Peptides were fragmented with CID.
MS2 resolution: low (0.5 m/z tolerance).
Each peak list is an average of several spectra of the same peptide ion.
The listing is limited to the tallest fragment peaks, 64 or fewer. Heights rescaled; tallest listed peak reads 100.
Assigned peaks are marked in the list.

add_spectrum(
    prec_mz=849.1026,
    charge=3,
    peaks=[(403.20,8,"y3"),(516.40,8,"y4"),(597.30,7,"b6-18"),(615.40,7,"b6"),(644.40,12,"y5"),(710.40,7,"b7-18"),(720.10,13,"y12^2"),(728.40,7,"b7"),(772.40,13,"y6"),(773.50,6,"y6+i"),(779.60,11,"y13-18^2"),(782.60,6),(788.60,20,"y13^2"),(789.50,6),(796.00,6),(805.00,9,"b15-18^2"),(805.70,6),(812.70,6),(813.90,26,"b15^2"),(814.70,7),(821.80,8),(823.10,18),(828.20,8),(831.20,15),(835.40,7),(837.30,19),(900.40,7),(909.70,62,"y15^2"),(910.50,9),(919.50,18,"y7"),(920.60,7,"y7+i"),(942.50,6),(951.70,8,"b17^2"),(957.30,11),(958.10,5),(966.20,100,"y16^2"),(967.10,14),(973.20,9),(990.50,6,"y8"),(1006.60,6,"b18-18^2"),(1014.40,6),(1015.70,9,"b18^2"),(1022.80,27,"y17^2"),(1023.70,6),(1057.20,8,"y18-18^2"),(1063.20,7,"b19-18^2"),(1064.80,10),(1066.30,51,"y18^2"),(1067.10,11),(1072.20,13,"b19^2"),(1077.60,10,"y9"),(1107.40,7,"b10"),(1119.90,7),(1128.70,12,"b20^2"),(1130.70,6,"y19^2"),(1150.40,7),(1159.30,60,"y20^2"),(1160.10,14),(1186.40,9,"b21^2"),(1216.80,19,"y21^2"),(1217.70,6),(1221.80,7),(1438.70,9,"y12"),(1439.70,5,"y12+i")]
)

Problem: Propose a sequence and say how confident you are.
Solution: LDGESIIIEHPTYSAFQQIIDR
Confidence: near certain